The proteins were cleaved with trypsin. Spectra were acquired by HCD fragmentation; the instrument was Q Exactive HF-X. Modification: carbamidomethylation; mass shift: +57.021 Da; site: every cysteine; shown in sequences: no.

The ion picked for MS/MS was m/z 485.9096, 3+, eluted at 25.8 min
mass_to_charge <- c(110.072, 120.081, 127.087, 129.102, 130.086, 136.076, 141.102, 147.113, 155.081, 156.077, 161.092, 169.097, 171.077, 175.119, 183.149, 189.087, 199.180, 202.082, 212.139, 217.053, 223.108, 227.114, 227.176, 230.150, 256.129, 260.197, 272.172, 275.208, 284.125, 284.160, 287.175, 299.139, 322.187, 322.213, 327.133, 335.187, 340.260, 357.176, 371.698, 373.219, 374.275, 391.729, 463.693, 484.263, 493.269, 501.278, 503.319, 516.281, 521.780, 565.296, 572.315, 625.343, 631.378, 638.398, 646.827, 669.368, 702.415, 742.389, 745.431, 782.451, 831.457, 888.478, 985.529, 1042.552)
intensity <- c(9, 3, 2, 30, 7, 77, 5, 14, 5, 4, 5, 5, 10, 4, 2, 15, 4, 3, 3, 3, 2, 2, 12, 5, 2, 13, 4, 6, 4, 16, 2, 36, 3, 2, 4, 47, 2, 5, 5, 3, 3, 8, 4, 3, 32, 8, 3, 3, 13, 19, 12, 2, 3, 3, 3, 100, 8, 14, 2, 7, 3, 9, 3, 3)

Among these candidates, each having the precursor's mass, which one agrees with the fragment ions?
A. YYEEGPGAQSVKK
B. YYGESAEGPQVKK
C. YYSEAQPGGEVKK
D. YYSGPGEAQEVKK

D - YYSGPGEAQEVKK. How many b and y ions does each candidate match? 6 for A, 6 for B, 9 for C and 15 for D.

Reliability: 99%
Fragment annotation:
* 129.102 = y1-H2O
* 130.086 = y1-NH3
* 136.076 = immonium Y
* 147.113 = y1
* 275.208 = y2
* 284.125 = internal PGE
* 299.139 = a2
* 327.133 = b2
* 357.176 = internal QEV
* 374.275 = y3
* 484.263 = y9-H2O++
* 493.269 = y9++
* 503.319 = y4
* 521.780 = y10++
* 565.296 = y11++
* 631.378 = y5
* 646.827 = y12++
* 702.415 = y6
* 831.457 = y7
* 888.478 = y8
* 985.529 = y9
* 1042.552 = y10
Probable second peptide in the scan: TSLPAQTPR/2 at m/z 485.77, with y1 175.119, b2 189.087, y2 272.172, y3 373.219, y4 501.278, y5 572.315, y6 669.368, y7 782.451